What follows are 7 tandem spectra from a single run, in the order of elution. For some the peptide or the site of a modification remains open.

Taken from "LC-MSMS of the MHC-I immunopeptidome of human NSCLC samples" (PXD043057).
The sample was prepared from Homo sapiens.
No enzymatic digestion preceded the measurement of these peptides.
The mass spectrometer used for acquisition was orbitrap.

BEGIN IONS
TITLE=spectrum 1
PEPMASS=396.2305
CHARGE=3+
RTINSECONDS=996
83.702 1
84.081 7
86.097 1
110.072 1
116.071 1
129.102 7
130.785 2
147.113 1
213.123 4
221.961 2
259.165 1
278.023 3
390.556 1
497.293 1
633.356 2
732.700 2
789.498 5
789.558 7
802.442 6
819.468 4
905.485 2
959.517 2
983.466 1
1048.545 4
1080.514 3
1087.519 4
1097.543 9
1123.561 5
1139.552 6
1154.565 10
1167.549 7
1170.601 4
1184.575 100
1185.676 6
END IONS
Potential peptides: {"KVLEENAQKK": "40%"}
Measured neutral mass: 1185.670 Da
Annotation:
147.11	y1
959.52	y8
129.10	y1-H2O
390.56	precursor-NH3+++
84.08	K-NH3 immonium
86.10	L/I immonium

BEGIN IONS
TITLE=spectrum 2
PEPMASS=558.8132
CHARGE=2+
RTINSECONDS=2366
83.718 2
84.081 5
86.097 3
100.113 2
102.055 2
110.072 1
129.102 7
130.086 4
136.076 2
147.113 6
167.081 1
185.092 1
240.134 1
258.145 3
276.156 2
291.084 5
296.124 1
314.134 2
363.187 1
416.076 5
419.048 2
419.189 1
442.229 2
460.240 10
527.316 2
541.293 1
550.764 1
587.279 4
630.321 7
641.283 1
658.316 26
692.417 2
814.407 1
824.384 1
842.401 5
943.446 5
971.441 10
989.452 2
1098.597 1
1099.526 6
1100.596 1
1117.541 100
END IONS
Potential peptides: none found
Measured neutral mass: 1115.612 Da

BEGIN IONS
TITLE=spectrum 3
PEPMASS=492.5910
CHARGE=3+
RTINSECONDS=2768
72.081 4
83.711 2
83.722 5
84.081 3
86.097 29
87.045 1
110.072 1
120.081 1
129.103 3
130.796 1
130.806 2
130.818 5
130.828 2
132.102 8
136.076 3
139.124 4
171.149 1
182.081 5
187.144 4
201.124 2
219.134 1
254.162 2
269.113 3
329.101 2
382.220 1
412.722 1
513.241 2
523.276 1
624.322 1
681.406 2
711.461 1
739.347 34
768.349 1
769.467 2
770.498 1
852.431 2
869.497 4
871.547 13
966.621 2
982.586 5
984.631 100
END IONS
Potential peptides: no confident match
Measured neutral mass: 1474.751 Da

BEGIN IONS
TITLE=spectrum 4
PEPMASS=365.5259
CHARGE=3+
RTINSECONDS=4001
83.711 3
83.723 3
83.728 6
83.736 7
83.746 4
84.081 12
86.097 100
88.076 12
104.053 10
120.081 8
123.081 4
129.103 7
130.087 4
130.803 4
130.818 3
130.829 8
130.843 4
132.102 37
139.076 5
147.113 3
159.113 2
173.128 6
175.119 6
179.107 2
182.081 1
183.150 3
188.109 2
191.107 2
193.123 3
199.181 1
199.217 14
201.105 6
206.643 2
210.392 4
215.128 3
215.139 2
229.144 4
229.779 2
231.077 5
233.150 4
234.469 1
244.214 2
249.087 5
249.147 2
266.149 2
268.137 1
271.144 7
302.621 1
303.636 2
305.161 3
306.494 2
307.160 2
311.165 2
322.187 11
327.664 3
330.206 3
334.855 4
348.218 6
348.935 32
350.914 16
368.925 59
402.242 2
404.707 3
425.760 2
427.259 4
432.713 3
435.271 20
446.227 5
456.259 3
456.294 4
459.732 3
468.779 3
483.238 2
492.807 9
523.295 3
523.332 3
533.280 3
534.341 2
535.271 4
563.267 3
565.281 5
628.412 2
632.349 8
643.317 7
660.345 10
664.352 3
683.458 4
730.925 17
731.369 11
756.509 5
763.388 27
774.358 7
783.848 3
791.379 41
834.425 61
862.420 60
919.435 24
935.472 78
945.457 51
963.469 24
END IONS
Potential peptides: no reliable match
Measured neutral mass: 1093.556 Da

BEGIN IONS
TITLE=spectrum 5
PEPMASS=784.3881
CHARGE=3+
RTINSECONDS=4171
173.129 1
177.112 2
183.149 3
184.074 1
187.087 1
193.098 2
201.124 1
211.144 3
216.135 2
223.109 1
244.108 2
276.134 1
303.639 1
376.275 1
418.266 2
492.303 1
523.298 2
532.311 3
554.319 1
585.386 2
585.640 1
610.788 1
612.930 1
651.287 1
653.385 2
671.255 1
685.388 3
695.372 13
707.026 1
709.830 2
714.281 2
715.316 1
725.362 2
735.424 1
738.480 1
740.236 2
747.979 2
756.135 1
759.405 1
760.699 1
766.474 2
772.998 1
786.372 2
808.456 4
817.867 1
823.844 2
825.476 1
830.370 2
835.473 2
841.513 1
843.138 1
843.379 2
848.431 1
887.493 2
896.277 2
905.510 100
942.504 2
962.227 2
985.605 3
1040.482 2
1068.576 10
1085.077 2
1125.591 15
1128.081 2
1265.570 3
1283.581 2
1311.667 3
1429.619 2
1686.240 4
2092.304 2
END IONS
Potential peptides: {"YSKFQAGNGSWGYPIYNGTLK": "90%"}
Error: +1.8 ppm | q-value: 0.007 | Measured neutral mass: 2350.142 Da
Annotation:
418.27	y4
532.31	y5
695.37	y6
808.46	y7
905.51	y8
1068.58	y9
1125.59	y10
1311.67	y11
725.36	b6
1040.48	b10
1283.58	b12
201.12	y4-NH3++
887.49	y8-H2O
1265.57	b12-H2O
1429.62	b13-NH3
715.32	b13-NH3++
223.11	a2
183.15	internal-PI-CO
211.14	internal-PI
216.14	internal-SK
244.11	internal-WG
276.13	internal-FQ

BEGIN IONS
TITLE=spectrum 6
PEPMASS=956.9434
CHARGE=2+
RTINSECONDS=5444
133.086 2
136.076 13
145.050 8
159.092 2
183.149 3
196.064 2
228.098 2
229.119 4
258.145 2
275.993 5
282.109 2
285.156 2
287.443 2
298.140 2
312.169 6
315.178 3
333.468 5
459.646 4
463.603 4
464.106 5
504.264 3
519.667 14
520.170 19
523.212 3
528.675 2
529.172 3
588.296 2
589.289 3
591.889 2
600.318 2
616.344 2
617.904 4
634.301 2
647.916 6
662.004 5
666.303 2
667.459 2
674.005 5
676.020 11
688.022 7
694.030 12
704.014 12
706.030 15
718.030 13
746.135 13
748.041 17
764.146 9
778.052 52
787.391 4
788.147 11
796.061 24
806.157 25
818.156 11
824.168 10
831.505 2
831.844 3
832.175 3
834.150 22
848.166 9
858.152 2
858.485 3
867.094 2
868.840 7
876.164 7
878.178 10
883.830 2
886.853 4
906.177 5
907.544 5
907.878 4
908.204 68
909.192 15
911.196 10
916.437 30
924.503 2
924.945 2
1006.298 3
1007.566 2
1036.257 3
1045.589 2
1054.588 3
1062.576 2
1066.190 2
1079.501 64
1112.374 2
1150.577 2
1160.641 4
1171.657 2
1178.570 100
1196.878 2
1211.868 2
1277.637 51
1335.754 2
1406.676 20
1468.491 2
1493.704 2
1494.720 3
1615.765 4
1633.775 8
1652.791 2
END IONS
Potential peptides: no peptide assigned
Measured neutral mass: 1911.872 Da

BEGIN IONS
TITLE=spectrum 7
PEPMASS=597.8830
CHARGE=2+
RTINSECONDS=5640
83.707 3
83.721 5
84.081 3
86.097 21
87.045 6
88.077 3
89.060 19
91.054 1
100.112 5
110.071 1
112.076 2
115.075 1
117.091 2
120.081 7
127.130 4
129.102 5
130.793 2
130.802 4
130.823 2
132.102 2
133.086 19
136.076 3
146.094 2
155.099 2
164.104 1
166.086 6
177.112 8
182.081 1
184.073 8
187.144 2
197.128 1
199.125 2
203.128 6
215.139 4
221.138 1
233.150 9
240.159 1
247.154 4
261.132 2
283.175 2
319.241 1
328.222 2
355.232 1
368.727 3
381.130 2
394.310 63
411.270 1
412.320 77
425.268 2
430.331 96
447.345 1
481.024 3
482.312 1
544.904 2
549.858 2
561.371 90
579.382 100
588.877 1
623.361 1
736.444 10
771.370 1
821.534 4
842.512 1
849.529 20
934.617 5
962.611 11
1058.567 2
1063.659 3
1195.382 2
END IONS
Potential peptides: none found
Measured neutral mass: 1193.751 Da